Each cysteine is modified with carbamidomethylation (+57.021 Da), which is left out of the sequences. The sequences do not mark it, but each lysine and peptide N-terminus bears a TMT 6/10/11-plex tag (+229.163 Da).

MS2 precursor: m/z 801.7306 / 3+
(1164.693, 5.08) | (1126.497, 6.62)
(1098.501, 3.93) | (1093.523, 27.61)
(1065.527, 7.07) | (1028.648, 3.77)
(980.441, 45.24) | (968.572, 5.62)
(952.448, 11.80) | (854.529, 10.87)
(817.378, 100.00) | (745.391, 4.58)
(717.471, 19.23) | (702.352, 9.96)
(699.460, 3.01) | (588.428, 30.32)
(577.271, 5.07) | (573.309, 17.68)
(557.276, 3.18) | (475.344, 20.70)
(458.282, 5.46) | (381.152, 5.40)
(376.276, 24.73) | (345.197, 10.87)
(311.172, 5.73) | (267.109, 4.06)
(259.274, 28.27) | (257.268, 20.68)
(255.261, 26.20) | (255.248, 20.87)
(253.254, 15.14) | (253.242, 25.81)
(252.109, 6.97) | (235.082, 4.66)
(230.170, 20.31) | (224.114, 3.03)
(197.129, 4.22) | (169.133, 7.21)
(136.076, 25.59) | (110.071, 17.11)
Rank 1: M(+15.99)EDIDRQFDTESDSLK
Estimated probability: 0.60
Other possibilities: none
Observed mass: 2402.170 Da
Assigned peaks:
230.170	whole tag
376.276	y1
557.276	b3-CH4SO

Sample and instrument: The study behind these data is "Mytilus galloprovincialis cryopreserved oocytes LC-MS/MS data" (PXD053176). The sample analysed here came from Mytilus galloprovincialis. Sample details: material: oocytes; multiplexed conditions: seawater control, DMSO 1.5 M, ethylene glycol 1.5 M, each cryoprotectant with flash freezing or monitored slow freezing; fraction: 3. Enzyme used for proteolysis: trypsin. Mass spectrometer used: LTQ Orbitrap Elite.